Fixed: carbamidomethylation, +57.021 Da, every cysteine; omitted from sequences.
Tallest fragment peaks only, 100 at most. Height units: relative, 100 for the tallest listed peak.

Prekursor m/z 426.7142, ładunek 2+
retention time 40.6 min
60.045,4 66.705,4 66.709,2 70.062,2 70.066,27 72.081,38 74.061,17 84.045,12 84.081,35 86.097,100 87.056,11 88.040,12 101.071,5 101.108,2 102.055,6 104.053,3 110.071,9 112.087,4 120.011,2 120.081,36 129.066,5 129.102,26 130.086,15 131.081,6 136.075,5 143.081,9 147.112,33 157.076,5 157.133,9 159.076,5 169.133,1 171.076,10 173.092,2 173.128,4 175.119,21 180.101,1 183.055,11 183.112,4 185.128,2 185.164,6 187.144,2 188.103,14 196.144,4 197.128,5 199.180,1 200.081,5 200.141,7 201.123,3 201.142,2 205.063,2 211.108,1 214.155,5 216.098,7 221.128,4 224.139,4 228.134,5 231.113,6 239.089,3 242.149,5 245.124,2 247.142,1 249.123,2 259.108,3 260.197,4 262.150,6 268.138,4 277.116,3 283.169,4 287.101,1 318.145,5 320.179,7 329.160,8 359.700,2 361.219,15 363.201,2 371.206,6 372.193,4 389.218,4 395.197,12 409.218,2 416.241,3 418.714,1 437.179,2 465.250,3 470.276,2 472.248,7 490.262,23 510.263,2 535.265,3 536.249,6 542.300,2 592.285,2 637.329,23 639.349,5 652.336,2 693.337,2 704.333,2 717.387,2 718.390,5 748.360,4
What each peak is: y(1) +R = 175.119, y(2) +S = 262.150, y(3) +V = 361.219, y(4) +E = 490.262, y(5) +F = 637.329, b(2) +NT = 216.098, y(2)-NH3 = 245.124, y(4)-H2O = 472.248, a(1) = 87.056, a(2) = 188.103, imm S = 60.045, imm V = 72.081, imm T = 74.061, imm E-H2O = 84.045, imm E = 102.055, imm R-NH3 = 112.087, imm F = 120.081
First choice: NTFEVSR
Probability correct: 98%
Elemental formula: C36H57N11O13; Calculated mass: 851.4137 Da; Explained intensity: 31%; Cleavages seen: 5 of 6; Organism: Mus musculus; Stretches of unproven order: N1-T2

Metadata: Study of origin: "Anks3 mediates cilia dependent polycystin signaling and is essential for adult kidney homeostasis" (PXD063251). Organism: Mus musculus. Recorded for this sample: strain: Pkd1 flox/flox; Pax8rtTA; TetOCre; material: primary kidney cell culture; extract: anti-Anks3 immunoprecipitate, 75 kDa gel band. Protease used: trypsin. Instrument | Q Exactive Plus.